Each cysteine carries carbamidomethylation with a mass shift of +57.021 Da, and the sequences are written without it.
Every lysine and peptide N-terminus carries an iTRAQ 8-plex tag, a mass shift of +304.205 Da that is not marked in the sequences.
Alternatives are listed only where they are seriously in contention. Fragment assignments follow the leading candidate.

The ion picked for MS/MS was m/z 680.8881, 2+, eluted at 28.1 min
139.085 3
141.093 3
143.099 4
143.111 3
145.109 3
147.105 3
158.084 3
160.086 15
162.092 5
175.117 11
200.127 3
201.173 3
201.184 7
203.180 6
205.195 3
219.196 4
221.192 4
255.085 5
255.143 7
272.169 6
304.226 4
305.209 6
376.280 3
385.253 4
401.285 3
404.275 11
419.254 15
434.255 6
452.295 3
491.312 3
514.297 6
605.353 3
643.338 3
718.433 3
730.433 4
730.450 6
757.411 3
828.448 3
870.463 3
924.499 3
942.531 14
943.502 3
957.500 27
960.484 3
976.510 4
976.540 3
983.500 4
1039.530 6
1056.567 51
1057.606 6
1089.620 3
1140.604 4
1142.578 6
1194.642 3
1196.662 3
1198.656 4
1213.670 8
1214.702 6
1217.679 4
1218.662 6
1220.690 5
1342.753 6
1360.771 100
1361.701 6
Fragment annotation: 175.117 y(1) +R; 272.169 y(2) +P; 385.253 y(3) +L; 514.297 y(4) +E; 643.338 y(5) +E; 870.463 y(7) +NL; 957.500 y(8) +S; 404.275 b(1) +V; 491.312 b(2) +S; 605.353 b(3) +N; 718.433 b(4) +L; 976.540 b(6) +EE; 1089.620 b(7) +L; 255.143 y(2)-NH3; 376.280 a(1); 1360.771 precursor; 305.209 whole tag
Peptide: VSNLEELPR
P(correct): 99%
Alternatives: none
Modifications: only the fixed ones | Molecular formula: C52[13C]7H101N16[15N]O19 | Calculated monoisotopic mass: 1359.7665 Da | Share of listed intensity explained: 43% | Cleavages seen: 8 of 8 | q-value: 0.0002 | Measured neutral mass: 1359.762 Da

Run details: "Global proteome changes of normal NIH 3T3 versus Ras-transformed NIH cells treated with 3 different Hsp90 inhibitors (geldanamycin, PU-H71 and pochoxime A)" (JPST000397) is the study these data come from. Source organism: Mus musculus. Recorded for this sample: material: cultured fibroblast cells; time: 24 h treatment; medium: DMEM with 10% fetal bovine serum; mixed in run: normal NIH-3T3 and Ras-transformed NIH-3T3 cells treated with vehicle (DMSO), geldanamycin, PU-H71 or pochoxime A. The proteins had been digested by trypsin. Instrument: TripleTOF 5600.